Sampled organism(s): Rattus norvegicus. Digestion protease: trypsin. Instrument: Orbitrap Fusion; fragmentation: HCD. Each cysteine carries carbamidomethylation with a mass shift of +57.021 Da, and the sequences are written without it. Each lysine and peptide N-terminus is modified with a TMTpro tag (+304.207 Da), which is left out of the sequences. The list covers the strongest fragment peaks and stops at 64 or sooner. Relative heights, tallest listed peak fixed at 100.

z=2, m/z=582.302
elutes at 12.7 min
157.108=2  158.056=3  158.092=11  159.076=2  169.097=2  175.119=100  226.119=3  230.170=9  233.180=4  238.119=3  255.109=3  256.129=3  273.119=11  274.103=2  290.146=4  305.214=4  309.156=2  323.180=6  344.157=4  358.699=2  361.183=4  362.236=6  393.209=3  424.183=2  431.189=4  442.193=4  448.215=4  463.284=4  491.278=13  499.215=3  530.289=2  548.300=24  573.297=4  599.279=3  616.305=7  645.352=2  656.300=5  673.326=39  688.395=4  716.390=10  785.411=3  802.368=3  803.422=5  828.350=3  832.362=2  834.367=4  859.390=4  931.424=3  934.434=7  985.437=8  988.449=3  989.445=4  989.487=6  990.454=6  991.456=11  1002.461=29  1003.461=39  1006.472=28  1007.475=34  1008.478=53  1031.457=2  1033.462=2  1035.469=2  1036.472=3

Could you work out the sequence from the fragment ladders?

The precursor ion at m/z 582.302 carries charge 2+, so its neutral mass is 1162.589 Da.

y ladder (C-terminus first), start = water + proton (19.018):
y1 175.119: +156.101 = R
y2 290.146: +115.027 = D
y3 361.183: +71.037 = A
y4 448.215: +87.032 = S
y6 616.305: +168.090 = a gap that fits A + P (order open)
y7 673.326: +57.021 = G
y8 802.368: +129.042 = E
MH+ - last y ion: 361.23 = G with the terminal +304.21

b fragments, read from the N-terminus, starting with one proton (1.007):
b1 362.236: +361.229 = G with the terminal +304.21
b2 491.278: +129.042 = E
b3 548.300: +57.022 = G
b4 645.352: +97.052 = P
b5 716.390: +71.038 = A
b6 803.422: +87.032 = S
b? 989.487: +186.065 = a gap that fits W, or A + D, or E + G (order open)
End of the b ladder to MH+ - H2O: 156.10 = R

The sequence assigned to this spectrum is GEGPASADR, and its computed mass is 1162.590 Da.

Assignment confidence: 99%
What each peak is:
157.108 y1-18
158.092 y1-17
159.076 int AS
169.097 int PA
175.119 y1
226.119 int GPA
238.119 int PAS-18
256.129 int PAS
273.119 y2-17
274.103 int SAD
290.146 y2
305.214 tag ion
344.157 y3-17
361.183 y3
362.236 b1
431.189 y4-17
442.193 int PASAD
448.215 y4
463.284 a2
491.278 b2
530.289 b3-18
548.300 b3
573.297 precursor-18^2
599.279 y6-17
616.305 y6
645.352 b4
656.300 y7-17
673.326 y7
688.395 a5
716.390 b5
785.411 b6-18
802.368 y8
803.422 b6
989.487 b8